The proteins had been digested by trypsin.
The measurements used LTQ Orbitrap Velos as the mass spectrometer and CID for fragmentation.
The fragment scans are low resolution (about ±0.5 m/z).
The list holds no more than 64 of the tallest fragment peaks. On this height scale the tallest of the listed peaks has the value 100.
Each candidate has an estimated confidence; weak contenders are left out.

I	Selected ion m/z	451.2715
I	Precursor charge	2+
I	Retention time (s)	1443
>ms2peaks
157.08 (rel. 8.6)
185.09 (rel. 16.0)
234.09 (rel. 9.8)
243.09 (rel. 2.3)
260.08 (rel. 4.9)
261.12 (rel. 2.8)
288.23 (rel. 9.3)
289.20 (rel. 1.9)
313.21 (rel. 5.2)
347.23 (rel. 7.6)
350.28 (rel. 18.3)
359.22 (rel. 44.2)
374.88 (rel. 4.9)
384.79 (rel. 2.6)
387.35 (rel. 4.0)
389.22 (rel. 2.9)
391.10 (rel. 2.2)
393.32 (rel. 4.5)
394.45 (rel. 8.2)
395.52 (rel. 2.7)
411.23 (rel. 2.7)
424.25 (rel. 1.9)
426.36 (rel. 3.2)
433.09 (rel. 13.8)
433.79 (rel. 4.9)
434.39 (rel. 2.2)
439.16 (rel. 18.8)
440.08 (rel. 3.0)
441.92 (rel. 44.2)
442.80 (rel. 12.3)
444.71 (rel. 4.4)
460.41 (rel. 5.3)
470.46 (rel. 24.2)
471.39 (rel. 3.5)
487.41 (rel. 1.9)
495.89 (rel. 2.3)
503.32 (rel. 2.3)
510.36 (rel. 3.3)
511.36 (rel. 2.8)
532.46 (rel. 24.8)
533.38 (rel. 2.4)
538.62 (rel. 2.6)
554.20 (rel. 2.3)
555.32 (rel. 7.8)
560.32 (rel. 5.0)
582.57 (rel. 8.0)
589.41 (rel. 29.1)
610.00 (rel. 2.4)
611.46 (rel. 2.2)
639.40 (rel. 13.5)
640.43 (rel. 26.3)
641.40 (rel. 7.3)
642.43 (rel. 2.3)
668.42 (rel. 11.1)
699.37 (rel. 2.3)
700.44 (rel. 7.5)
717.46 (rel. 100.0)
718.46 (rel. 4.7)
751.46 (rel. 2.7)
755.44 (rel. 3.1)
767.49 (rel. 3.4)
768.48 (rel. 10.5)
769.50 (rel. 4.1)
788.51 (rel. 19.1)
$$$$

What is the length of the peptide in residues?
Number of residues: 8.

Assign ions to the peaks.
234.09 → y2 +SK
347.23 → y3 +I
460.41 → y4 +I
589.41 → y5 +E
717.46 → y6 +Q
359.22 → y6^2
788.51 → y7 +A
185.09 → b2 +LA
313.21 → b3 +Q
555.32 → b5 +EI
668.42 → b6 +I
755.44 → b7 +S
699.37 → y6-H2O
700.44 → y6-NH3
350.28 → y6-H2O^2
424.25 → b4-H2O
157.08 → a2
640.43 → a6
441.92 → prec-H2O^2
718.46 → y6 13C

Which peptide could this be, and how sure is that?
LAQEIISK, 99%

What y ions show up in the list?
y2, y3, y4, y5, y6 and y7.